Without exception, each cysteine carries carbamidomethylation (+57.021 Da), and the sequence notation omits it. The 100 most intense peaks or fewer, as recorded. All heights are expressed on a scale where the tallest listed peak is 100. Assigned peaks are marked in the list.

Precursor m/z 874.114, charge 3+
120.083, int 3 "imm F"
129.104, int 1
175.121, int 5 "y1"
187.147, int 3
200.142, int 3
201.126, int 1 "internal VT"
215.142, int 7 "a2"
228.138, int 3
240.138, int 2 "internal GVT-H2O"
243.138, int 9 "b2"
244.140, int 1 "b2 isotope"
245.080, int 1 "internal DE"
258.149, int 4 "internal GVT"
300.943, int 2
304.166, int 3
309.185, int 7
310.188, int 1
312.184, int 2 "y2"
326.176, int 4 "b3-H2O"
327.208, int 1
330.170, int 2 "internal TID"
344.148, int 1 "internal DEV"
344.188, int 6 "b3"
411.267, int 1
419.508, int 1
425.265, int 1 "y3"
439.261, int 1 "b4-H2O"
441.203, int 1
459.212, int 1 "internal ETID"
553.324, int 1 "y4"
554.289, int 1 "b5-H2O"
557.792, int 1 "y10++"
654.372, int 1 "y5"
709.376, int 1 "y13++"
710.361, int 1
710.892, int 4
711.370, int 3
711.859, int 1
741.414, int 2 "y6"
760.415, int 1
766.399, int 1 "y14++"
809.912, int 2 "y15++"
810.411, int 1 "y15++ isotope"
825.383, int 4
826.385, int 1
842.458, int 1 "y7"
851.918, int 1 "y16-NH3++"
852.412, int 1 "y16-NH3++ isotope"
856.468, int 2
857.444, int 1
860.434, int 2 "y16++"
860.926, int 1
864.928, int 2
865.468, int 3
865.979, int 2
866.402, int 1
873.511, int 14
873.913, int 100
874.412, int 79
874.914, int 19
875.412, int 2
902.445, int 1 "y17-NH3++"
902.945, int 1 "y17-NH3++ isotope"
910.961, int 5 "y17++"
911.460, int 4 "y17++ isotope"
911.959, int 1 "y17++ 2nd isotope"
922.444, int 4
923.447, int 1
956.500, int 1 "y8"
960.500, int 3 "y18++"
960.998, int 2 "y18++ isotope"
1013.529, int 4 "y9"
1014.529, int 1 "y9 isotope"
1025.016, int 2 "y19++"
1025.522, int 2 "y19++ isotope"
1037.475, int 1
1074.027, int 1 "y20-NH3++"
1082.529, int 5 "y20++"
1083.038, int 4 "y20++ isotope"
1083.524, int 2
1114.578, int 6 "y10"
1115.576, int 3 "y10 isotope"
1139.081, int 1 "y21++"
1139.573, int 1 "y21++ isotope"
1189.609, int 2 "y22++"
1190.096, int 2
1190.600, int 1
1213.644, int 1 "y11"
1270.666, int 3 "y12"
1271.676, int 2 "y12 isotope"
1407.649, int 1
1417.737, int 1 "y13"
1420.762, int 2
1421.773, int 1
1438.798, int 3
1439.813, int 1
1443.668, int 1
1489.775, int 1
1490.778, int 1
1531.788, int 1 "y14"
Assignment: LETIDEVTTSNFGVTGNTSTQIHR
How sure: firm, 99%
Modified residues: none
Molecular formula: C110H178N32O42
Theoretical neutral mass: 2619.2776 Da
Explained intensity: 30%
Backbone bonds with an ion: 22 of 23
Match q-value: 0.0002

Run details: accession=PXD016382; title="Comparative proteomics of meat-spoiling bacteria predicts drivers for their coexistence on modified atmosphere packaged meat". Recorded for this sample: material: bacterial cells; medium: meat simulation medium; time: exponential growth phase. Cleaved with trypsin. MS instrument: Q Exactive HF-X | fragmentation: HCD.